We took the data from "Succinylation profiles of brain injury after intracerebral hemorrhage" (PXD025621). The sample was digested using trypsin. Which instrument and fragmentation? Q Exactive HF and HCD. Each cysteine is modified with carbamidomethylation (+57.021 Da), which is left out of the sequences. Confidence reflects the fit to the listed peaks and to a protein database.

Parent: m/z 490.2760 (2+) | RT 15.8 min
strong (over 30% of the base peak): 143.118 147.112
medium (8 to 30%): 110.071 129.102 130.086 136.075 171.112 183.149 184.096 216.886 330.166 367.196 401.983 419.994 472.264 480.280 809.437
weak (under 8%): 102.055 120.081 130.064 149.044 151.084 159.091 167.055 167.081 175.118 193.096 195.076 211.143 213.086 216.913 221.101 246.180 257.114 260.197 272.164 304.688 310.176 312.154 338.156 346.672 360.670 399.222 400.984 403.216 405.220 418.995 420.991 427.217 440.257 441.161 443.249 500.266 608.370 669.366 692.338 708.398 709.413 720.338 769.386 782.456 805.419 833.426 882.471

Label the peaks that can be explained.
a2 at 143.12, y1 at 147.11, y6 at 809.44, y4 at 480.28, y1-NH3 at 130.09, y1-H2O at 129.10, y3 at 367.20, b2 at 171.11, int TK[Succinyl] at 330.17, imm Y at 136.08, y2 at 310.18, y5 at 708.40, int TK[Succinyl]-H2O at 312.15, int ITK[Succinyl] at 443.25, b4 at 500.27, y6(2+) at 405.22, int K[Succinyl]LG at 399.22

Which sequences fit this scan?
GITK[Succinyl]LGYK - high

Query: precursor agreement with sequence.
The calculated m/z is 490.2766, so the error is -1.2 ppm.

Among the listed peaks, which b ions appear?
b2 and b4.

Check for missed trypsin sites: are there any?
Missed sites: 0.

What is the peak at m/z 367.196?
Peak m/z 367.196 -> y3: the last 3 residues (GYK), charge 1+.